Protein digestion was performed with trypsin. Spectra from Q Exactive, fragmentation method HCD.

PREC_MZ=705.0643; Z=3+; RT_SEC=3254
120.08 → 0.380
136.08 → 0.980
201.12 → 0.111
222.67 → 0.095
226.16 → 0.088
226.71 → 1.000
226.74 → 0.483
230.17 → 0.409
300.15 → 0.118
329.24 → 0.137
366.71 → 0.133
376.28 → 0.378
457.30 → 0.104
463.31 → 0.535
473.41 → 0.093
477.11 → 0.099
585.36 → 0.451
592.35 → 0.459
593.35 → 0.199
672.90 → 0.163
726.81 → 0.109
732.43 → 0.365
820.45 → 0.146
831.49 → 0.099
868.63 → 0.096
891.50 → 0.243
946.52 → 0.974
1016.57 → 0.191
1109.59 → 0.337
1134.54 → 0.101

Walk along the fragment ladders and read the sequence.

In neutral form, the 3+ precursor at m/z 705.0643 has a mass of 2112.171 Da.

y series read C-terminus first; origin at water plus a proton (19.018):
y1 376.28: +357.26 = K(+229.16)
y2 463.31: +87.03 = S
y3 592.35: +129.04 = E
y5 820.45: +228.10 = possibly D + L/I, or E + V, or M + P, or N + N
y6 891.50: +71.05 = A
Mass difference, last y ion to MH+: 1221.68 = an unassigned stretch

We read the b series from the N-terminus, starting from a proton (1.007):
b1 329.24: +328.23 = V with the terminal +229.16
b2 457.30: +128.06 = Q
b3 585.36: +128.06 = Q
b4 732.43: +147.07 = F
b5 831.49: +99.06 = V
b6 946.52: +115.03 = D
b7 1109.59: +163.07 = Y

b 1109.59 plus y 891.50 differs from the neutral mass plus two protons by 113.10 = L/I

Combined: [TMT6plex]-VQQFVDYLA<gap 228.10>ESK[TMT6plex]. These steps give only the mass of each gap. L stands for leucine or isoleucine, which have the same mass.

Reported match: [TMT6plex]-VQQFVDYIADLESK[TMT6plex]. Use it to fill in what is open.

Gap 228.10 -> DL (228.111)
Whole peptide: calculated 2112.151 Da, measured 2112.171.

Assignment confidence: 99%
Annotation: 136.08 (Imm-Y) | 946.52 (b6) | 463.31 (y2) | 592.35 (y3) | 585.36 (b3) | 230.17 (tag ion) | 120.08 (Imm-F) | 376.28 (y1) | 732.43 (b4) | 1109.59 (b7) | 891.50 (y6) | 593.35 (y3 iso1) | 820.45 (y5) | 329.24 (b1) | 300.15 (int IAD) | 457.30 (b2) | 831.49 (b5)